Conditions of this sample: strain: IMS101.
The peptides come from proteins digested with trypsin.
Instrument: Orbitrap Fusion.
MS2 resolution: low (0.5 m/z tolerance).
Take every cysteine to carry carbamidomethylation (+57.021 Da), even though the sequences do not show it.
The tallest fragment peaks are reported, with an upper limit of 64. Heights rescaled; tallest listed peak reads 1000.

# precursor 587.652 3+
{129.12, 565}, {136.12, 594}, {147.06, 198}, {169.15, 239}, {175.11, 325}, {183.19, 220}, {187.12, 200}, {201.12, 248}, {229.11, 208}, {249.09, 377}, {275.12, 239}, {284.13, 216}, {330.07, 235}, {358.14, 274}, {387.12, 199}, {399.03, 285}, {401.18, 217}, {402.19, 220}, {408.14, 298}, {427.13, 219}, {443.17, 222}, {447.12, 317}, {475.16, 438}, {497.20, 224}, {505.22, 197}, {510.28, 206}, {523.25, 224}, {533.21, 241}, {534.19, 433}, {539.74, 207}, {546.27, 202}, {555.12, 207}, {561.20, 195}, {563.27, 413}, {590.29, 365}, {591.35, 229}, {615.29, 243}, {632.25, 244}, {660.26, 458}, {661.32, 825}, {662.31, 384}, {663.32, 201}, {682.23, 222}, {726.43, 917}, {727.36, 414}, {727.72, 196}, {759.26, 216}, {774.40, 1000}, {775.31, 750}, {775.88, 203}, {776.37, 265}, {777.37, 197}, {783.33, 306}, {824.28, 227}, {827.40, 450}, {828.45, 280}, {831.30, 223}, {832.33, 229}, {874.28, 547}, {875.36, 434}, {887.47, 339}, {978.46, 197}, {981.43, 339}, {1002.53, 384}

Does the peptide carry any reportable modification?
No, nothing to report.

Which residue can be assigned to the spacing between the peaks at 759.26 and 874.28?
Taking the difference yields 115.02, in agreement with aspartate (D), residue mass 115.03.

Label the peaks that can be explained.
129.12 = y1-H2O, 136.12 = imm(Y), 147.06 = y1, 169.15 = a2, 275.12 = y2, 475.16 = y4, 546.27 = b5, 590.29 = y5, 632.25 = a6, 660.26 = b6, 661.32 = y6, 662.31 = y6 M+1, 759.26 = b7, 774.40 = y7, 783.33 = y14++, 831.30 = y15++, 874.28 = b8, 887.47 = y8, 1002.53 = y9

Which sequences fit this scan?
VPGYENVDLLADSLKK
Confidence: near certain, 99%